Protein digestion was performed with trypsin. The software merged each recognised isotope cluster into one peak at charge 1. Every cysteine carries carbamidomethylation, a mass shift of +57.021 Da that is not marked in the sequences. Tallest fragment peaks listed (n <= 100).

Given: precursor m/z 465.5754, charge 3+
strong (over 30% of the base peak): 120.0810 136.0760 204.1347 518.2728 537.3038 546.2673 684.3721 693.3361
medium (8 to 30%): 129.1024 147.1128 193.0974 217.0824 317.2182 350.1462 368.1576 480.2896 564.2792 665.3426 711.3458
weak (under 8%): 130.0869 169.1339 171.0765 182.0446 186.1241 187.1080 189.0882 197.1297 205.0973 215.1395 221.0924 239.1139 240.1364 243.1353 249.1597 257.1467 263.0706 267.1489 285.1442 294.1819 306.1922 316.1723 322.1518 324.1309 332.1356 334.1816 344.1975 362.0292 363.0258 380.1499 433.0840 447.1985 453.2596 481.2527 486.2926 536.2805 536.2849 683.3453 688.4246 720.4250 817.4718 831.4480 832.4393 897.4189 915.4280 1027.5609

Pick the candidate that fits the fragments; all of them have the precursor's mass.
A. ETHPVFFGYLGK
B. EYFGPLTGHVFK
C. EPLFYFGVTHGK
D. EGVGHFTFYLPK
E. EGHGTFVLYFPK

The peptide is ETHPVFFGYLGK (A). Ion matches (b and y): 11 for A, 3 for B, 2 for C, 1 for D and 2 for E.

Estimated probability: 99%
Identified fragments: imm. F 120.0810; y5 537.3038; b5-H2O 546.2673; imm. Y 136.0760; b6-H2O 693.3361; y6 684.3721; y2 204.1347; b3-H2O 350.1462; y3 317.2182; b3 368.1576; b5 564.2792; b6 711.3458; y1-H2O 129.1024; y1 147.1128; int(GY-CO) 193.0974; int(GY) 221.0924; y2-H2O 186.1241; b4-H2O 447.1985; int(PV-CO) 169.1339; int(PV) 197.1297; a5 536.2849; y1-NH3 130.0869; y7 831.4480; b8-H2O 897.4189; int(TH) 239.1139; int(PVF) 344.1975; y9 1027.5609; int(FG) 205.0973; int(HPVF) 481.2527; y2-NH3 187.1080; b8 915.4280